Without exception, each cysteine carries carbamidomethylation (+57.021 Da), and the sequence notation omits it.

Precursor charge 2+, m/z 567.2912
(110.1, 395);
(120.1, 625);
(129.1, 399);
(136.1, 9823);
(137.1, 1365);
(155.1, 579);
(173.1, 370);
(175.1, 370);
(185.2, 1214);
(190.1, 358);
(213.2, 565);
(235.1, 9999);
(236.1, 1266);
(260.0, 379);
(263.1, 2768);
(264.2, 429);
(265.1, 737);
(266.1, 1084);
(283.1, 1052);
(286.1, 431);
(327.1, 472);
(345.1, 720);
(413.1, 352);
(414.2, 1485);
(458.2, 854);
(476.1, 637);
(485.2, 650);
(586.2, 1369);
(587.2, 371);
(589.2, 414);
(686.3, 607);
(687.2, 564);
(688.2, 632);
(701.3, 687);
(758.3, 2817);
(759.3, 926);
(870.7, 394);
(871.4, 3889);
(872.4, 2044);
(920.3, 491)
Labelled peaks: 155.1 = y1+ +K(+8); 283.1 = y2+ +Q; 414.2 = y3+ +M; 485.2 = y4+ +A; 586.2 = y5+ +T; 701.3 = y6+ +D; 758.3 = y7+ +G; 871.4 = y8+ +L; 263.1 = b2+ +YV; 265.1 = y2-H2O+; 266.1 = y2-NH3+; 235.1 = a2+; 587.2 = y5+ isotope; 759.3 = y7+ isotope; 872.4 = y8+ isotope
ID: YVLGDTAMQK(+8) [0.99]
Molecular formula: C43[13C]6H80N10[15N]2O16S
Calculated monoisotopic mass: 1132.5678 Da
Precursor error: +0.0 ppm
Share of listed intensity explained: 56%
Source protein: Ubiquitin-like modifier-activating enzyme 6 (UBA6, A0AVT1)
Location: 49-58
Organism: Homo sapiens

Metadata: The analysed material came from Homo sapiens. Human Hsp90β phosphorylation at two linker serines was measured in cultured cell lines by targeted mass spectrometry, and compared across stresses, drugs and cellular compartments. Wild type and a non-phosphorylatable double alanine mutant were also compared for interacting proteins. Which instrument? Orbitrap Fusion. Fragments were measured at unit resolution, so match them within 0.5 m/z.